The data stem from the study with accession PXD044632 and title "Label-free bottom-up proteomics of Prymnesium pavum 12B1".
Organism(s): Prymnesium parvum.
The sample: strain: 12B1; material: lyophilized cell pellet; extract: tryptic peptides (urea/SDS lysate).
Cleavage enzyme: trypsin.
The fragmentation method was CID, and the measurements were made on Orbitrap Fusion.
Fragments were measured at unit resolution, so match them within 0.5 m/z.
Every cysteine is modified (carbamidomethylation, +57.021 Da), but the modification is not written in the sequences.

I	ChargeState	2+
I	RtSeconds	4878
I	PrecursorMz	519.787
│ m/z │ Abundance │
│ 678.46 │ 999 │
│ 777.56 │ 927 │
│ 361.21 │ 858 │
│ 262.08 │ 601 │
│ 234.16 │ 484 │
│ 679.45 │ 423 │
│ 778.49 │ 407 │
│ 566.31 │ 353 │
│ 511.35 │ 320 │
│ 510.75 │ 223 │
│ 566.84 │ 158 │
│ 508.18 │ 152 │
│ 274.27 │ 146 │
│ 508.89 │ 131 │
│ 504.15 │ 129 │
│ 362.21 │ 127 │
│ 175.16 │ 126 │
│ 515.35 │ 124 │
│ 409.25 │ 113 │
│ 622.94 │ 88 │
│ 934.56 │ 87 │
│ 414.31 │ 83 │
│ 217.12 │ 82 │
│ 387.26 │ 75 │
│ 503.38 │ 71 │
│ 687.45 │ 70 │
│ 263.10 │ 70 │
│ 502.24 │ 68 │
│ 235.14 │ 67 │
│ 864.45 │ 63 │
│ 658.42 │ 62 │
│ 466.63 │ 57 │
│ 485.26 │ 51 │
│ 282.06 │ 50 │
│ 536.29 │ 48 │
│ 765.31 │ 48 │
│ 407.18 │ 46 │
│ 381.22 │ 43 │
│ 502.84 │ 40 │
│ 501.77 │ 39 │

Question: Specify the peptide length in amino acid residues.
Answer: The peptide has 8 residues.

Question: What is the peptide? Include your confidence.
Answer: NFVYQLVR
Reliability: near certain
Competing matches: nothing close

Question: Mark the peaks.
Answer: 175.16 y1, 274.27 y2, 387.26 y3, 515.35 y4, 678.46 y5, 777.56 y6, 262.08 b2, 361.21 b3, 765.31 b6, 864.45 b7, 234.16 a2, 510.75 parent-18^2+, 362.21 b3 iso1, 679.45 y5 iso1, 778.49 y6 iso1

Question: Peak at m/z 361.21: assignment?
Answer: m/z 361.21 is assigned as b3, that is, the first 3 residues (NFV), charge 1+.

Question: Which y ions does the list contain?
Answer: y1, y2, y3, y4, y5 and y6.

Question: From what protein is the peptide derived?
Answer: RmlD-like substrate binding domain-containing protein (AB1Y20_015940, A0AB34JZA7), residues 24 to 31.